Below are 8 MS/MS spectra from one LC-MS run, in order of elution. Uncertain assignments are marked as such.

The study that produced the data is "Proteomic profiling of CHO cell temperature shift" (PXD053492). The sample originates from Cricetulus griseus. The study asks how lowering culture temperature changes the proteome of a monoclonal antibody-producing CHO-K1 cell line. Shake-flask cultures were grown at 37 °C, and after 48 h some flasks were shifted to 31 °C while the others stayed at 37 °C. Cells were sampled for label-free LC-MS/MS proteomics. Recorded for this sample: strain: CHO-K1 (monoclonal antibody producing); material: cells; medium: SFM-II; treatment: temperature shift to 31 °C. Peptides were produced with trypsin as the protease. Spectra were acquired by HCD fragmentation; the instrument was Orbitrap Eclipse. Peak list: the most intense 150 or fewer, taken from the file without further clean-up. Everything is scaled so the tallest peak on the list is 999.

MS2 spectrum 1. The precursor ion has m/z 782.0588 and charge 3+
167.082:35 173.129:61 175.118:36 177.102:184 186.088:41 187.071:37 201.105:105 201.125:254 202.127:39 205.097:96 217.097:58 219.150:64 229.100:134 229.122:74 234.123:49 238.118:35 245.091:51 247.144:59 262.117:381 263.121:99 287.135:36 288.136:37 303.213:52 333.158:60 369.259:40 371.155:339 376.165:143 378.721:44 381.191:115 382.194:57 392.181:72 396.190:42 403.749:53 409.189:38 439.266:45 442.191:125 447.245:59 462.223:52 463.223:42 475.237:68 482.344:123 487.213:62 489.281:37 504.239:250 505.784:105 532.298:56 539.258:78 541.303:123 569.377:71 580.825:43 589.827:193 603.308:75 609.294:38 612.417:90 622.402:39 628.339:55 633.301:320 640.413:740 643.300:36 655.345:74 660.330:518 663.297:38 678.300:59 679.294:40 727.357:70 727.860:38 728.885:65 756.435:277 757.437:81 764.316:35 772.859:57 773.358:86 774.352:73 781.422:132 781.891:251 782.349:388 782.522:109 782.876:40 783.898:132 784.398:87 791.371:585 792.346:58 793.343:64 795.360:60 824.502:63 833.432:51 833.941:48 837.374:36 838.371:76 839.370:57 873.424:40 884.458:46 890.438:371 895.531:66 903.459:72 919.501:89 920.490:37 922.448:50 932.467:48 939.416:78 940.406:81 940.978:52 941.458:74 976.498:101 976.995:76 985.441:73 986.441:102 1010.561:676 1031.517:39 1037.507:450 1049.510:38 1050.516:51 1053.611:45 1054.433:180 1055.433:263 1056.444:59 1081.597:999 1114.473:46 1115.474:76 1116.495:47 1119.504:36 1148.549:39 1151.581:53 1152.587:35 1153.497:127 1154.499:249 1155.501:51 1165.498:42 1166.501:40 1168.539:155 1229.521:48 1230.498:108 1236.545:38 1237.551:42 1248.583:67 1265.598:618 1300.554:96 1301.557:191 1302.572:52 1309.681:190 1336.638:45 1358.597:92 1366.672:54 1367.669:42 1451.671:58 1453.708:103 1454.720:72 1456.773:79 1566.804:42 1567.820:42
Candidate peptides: unknown

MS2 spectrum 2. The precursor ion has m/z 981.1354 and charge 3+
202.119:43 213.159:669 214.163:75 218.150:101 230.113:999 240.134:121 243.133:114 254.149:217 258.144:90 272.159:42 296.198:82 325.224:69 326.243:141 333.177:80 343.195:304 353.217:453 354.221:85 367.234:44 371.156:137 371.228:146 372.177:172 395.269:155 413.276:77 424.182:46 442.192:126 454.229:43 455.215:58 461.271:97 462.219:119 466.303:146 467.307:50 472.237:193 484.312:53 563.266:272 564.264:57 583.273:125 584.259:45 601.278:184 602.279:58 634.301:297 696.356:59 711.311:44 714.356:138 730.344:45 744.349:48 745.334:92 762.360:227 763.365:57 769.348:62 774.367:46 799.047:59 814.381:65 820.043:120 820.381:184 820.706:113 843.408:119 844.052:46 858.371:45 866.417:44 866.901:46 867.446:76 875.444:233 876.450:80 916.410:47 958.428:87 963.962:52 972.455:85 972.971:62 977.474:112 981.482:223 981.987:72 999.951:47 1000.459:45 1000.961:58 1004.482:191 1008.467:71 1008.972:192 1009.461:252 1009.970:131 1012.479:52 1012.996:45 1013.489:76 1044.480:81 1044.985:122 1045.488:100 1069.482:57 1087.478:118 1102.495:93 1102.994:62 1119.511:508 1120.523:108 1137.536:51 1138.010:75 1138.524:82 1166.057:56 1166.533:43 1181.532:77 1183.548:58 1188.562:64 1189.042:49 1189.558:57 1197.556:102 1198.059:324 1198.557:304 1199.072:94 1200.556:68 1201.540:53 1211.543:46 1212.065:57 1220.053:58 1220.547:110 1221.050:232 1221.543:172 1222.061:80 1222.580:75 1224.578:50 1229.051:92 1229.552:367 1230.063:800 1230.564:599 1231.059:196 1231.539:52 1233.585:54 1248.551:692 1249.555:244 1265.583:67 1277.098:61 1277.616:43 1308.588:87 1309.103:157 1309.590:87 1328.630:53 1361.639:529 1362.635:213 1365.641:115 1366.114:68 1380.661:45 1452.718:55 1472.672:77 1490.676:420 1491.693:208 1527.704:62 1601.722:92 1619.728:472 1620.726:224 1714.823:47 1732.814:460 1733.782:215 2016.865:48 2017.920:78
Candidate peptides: no reliable match

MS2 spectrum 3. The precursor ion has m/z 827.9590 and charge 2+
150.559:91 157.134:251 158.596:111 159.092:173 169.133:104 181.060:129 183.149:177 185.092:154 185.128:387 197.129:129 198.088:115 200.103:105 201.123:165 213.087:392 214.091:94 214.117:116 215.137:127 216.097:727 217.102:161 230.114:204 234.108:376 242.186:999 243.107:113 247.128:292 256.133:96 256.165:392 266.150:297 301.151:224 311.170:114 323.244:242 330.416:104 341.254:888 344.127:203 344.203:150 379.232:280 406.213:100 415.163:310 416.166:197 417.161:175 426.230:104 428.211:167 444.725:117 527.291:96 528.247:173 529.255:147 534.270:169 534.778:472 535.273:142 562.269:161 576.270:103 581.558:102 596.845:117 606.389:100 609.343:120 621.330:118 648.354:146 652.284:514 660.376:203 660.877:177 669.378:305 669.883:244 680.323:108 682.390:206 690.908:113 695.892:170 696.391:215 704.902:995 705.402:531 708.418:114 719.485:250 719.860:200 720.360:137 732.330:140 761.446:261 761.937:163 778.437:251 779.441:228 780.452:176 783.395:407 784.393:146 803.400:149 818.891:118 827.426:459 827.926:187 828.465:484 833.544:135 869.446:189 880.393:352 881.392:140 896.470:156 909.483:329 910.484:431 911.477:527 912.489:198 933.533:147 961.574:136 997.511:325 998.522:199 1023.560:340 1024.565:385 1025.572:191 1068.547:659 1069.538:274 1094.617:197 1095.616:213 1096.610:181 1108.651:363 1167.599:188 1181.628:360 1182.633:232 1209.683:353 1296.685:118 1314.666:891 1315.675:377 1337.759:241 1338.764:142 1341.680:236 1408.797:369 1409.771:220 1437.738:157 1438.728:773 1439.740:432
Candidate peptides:
1. LKVPPAINQFTQALD, probability 99%
PTMs: none
Precursor error: -3.4 ppm
Peak identities: 247.128 (y_2) | 1314.666 (y_12) | 242.186 (b_2) | 341.254 (b_3) | 606.389 (b_6) | 719.485 (b_7) | 961.574 (b_9) | 1108.651 (b_10) | 1209.683 (b_11) | 1337.759 (b_12) | 669.378 (b_12++) | 1408.797 (b_13) | 704.902 (b_13++) | 761.446 (b_14++) | 428.211 (y_4-H2O) | 323.244 (b_3-H2O) | 596.845 (b_11-NH3++) | 660.376 (b_12-H2O++) | 695.892 (b_13-H2O++) | 696.391 (b_13-NH3++) | 266.150 (int. PPA) | 301.151 (int. TQA) | 379.232 (int. PPAI) | 660.877 (b_12-H2O++ isotope) | 669.883 (b_12++ isotope) | 705.402 (b_13++ isotope) | 1315.675 (y_12 isotope) | 1338.764 (b_12 isotope)

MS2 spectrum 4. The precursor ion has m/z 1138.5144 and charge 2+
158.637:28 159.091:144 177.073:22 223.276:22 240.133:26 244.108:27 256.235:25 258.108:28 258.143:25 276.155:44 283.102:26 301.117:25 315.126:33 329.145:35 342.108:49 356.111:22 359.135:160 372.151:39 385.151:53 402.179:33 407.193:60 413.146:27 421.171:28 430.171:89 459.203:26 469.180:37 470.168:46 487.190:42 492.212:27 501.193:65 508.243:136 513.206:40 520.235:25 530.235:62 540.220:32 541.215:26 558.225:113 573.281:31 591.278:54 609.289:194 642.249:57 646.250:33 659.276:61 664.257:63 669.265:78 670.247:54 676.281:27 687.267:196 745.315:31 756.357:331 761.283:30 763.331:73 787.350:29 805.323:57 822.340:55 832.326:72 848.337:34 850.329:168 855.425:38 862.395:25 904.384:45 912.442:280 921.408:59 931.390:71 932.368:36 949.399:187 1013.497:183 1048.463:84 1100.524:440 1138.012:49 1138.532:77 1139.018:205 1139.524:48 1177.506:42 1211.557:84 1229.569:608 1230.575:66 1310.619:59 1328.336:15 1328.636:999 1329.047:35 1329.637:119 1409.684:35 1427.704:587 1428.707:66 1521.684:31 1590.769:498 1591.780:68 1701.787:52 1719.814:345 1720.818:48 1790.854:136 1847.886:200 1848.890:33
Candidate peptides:
1. WGDAGAEYVVESTGVFTTMGKA, probability 90%
PTMs: none
Precursor error: -14.3 ppm
Peak identities: 244.108 (b_2) | 359.135 (b_3) | 430.171 (b_4) | 487.190 (b_5) | 558.225 (b_6) | 687.267 (b_7) | 850.329 (b_8) | 949.399 (b_9) | 1048.463 (b_10) | 1177.506 (b_11) | 1521.684 (b_15) | 258.143 (y_3-NH3) | 591.278 (y_6-NH3) | 1211.557 (y_12-NH3) | 1310.619 (y_13-NH3) | 1409.684 (y_14-NH3) | 1701.787 (y_16-NH3) | 469.180 (b_5-H2O) | 540.220 (b_6-H2O) | 669.265 (b_7-H2O) | 832.326 (b_8-H2O) | 931.390 (b_9-H2O) | 530.235 (a_6) | 659.276 (a_7) | 822.340 (a_8) | 921.408 (a_9) | 258.108 (int. GAE) | 315.126 (int. DAGA) | 329.145 (int. AGAE) | 421.171 (int. GAEY) | 159.091 (immonium W)

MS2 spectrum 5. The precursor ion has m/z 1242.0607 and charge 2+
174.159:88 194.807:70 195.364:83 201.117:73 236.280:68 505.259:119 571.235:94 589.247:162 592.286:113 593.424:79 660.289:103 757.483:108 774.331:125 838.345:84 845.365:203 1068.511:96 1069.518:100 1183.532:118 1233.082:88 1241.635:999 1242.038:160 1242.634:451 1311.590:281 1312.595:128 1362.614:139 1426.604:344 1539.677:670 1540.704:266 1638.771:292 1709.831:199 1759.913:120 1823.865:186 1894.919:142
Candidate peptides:
1. AESSDVANAVLDGADCIM(+15.99)LSGETAK, probability 90%
PTMs: oxidation on M18
Precursor error: -5.4 ppm
Peak identities: 505.259 (y_5) | 592.286 (y_6) | 1068.511 (y_10) | 1183.532 (y_11) | 1311.590 (y_13) | 1426.604 (y_14) | 1539.677 (y_15) | 1638.771 (y_16) | 1709.831 (y_17) | 1823.865 (y_18) | 1894.919 (y_19) | 589.247 (b_6) | 660.289 (b_7) | 774.331 (b_8) | 845.365 (b_9) | 1362.614 (y_14-CH4SO) | 571.235 (b_6-H2O) | 1233.082 (parent-H2O++) | 1069.518 (y_10 isotope) | 1312.595 (y_13 isotope)

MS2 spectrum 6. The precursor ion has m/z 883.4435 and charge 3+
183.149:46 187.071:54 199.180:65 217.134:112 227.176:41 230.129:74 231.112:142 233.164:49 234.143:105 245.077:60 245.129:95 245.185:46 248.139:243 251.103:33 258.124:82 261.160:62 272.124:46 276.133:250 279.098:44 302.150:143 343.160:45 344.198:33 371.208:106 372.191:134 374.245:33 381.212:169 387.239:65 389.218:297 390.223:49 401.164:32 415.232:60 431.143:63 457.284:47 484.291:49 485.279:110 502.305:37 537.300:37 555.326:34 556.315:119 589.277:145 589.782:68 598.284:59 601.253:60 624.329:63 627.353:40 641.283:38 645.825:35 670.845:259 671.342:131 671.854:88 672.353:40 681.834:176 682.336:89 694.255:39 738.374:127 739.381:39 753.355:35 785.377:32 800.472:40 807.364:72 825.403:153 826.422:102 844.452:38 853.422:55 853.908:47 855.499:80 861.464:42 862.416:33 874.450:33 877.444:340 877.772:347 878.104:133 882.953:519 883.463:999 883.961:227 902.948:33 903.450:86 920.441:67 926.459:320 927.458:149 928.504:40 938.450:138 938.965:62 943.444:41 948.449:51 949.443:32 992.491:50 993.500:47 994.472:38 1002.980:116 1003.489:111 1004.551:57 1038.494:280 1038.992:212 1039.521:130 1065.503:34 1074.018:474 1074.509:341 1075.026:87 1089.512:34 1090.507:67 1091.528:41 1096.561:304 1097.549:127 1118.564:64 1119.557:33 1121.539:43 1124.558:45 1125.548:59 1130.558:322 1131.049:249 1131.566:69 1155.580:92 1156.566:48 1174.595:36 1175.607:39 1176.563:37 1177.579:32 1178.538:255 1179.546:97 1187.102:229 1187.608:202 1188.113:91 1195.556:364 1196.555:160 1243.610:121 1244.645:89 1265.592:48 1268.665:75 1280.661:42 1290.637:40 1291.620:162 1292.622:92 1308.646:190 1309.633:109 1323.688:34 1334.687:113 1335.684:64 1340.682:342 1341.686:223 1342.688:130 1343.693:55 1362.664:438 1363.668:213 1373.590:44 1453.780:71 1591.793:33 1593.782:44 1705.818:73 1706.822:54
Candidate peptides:
1. QFLLAAEAVDDIPFGITSNSGVFSK with a sodium ion in place of a proton (+21.982 Da); the site is not settled, probability 90%
Peak identities: 234.143 (y_2) | 381.212 (y_3) | 537.300 (y_5) | 624.329 (y_6) | 738.374 (y_7) | 825.403 (y_8) | 926.459 (y_9) | 1039.521 (y_10) | 1096.561 (y_11) | 1243.610 (y_12) | 1340.682 (y_13) | 670.845 (y_13++) | 1453.780 (y_14) | 1705.818 (y_16) | 902.948 (y_17++) | 938.450 (y_18++) | 1002.980 (y_19++) | 1038.494 (y_20++) | 1074.018 (y_21++) | 1130.558 (y_22++) | 1187.102 (y_23++) | 276.133 (b_2) | 389.218 (b_3) | 502.305 (b_4) | 844.452 (b_8) | 1195.556 (b_11) | 1308.646 (b_12) | 994.472 (y_19-NH3++) | 1065.503 (y_21-NH3++) | 1121.539 (y_22-H2O++) | 258.124 (b_2-H2O) | 371.208 (b_3-H2O) | 372.191 (b_3-NH3) | 484.291 (b_4-H2O) | 485.279 (b_4-NH3) | 555.326 (b_5-H2O) | 556.315 (b_5-NH3) | 627.353 (b_6-NH3) | 1178.538 (b_11-NH3) | 1290.637 (b_12-H2O) | 1291.620 (b_12-NH3) | 1591.793 (b_15-H2O) | 248.139 (a_2) | 877.444 (parent-H2O+++) | 199.180 (int. LL-CO) | 217.134 (int. PF-CO) | 227.176 (int. LL) | 233.164 (int. FL-CO) | 245.129 (int. PF) | 261.160 (int. FL) | 272.124 (int. AAE) | 302.150 (int. PFG) | 343.160 (int. AAEA) | 374.245 (int. FLL) | 415.232 (int. IPFG) | 390.223 (b_3 isotope) | 671.342 (y_13++ isotope) | 739.381 (y_7 isotope) | 877.772 (parent-H2O+++ isotope) | 878.104 (parent-H2O+++ 2nd isotope) | 927.458 (y_9 isotope) | 1003.489 (y_19++ isotope) | 1038.992 (y_20++ isotope) | 1179.546 (b_11-NH3 isotope) | 1187.608 (y_23++ isotope) | 1188.113 (y_23++ 2nd isotope) | 1196.555 (b_11 isotope) | 1292.622 (b_12-NH3 isotope) | 1341.686 (y_13 isotope) | 1342.688 (y_13 2nd isotope) | 1343.693 (y_13 3rd isotope) | 1706.822 (y_16 isotope)

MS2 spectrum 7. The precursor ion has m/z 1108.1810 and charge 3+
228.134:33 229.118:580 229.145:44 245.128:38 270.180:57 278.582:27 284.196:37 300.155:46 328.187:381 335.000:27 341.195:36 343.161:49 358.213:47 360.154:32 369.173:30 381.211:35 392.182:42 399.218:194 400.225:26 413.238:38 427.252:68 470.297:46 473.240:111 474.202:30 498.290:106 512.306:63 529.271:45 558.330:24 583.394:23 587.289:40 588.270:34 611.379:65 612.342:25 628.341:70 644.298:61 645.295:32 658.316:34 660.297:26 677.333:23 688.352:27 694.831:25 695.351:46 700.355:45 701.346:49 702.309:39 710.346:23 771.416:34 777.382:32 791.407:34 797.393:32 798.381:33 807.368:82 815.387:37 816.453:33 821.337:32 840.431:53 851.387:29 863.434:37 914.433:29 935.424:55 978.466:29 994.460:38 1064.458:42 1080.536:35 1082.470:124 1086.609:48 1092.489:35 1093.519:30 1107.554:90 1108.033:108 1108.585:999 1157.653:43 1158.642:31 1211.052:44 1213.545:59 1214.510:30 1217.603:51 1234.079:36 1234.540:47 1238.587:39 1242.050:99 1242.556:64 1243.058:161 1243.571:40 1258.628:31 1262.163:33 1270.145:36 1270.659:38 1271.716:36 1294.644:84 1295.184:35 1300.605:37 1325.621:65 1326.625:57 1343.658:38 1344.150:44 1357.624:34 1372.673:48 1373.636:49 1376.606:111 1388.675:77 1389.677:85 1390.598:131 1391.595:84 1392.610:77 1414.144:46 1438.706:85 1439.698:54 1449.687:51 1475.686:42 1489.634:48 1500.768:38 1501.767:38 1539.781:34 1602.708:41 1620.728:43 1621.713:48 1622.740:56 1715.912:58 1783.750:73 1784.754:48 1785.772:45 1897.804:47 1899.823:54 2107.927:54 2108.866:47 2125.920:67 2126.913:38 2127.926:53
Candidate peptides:
1. VDIVAINDPFIDLNC(+57.02)M(+15.99)VYMFQYDSTHGK picked at isotope +1, probability 60%
2. VDIVAINDPFIDLN(+0.98)C(+57.02)M(+15.99)VYMFQYDSTHGK, probability 35%
Either deamidation, or the instrument picked a heavier isotope.
Peak identities (first sequence): 341.195 (y_3) | 529.271 (y_5) | 644.298 (y_6) | 807.368 (y_7) | 935.424 (y_8) | 1082.470 (y_9) | 1213.545 (y_10) | 1376.606 (y_11) | 1475.686 (y_12) | 328.187 (b_3) | 427.252 (b_4) | 498.290 (b_5) | 611.379 (b_6) | 840.431 (b_8) | 1539.781 (b_14) | 1602.708 (y_27-H2O++) | 1294.644 (b_12-H2O) | 470.297 (a_5) | 284.196 (int. IVA) | 343.161 (int. IND) | 358.213 (int. PFI) | 360.154 (int. DPF) | 473.240 (int. DPFI)

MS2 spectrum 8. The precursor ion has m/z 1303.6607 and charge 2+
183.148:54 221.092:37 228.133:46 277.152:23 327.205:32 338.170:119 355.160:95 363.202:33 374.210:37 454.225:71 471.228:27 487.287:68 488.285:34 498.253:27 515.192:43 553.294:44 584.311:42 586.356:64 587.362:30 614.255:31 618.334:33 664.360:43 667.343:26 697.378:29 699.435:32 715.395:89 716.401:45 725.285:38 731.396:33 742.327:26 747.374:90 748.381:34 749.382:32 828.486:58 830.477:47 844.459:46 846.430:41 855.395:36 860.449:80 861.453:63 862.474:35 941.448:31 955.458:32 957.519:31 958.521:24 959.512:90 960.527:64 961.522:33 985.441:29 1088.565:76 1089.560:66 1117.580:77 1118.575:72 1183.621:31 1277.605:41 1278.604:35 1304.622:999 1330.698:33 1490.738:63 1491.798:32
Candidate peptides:
1. LMEPIYLVEIQC(+57.02)PEQVVGGIYGV, probability 90%
PTMs: carbamidomethylation on C12
Precursor error: -4.0 ppm
Peak identities: 338.170 (y_3) | 664.360 (y_7) | 1117.580 (y_11) | 1277.605 (y_12) | 471.228 (b_4) | 584.311 (b_5) | 747.374 (b_6) | 860.449 (b_7) | 959.512 (b_8) | 1088.565 (b_9) | 1183.621 (b_10-H2O) | 228.133 (int. GGI) | 355.160 (int. PEQ) | 454.225 (int. PEQV) | 487.287 (int. PIYL) | 515.192 (int. QC(+57.02)PE) | 553.294 (int. PEQVV) | 586.356 (int. PIYLV) | 715.395 (int. PIYLVE) | 587.362 (int. PIYLV isotope) | 716.401 (int. PIYLVE isotope) | 748.381 (b_6 isotope) | 749.382 (b_6 2nd isotope) | 861.453 (b_7 isotope) | 1089.560 (b_9 isotope) | 1118.575 (y_11 isotope) | 1278.604 (y_12 isotope)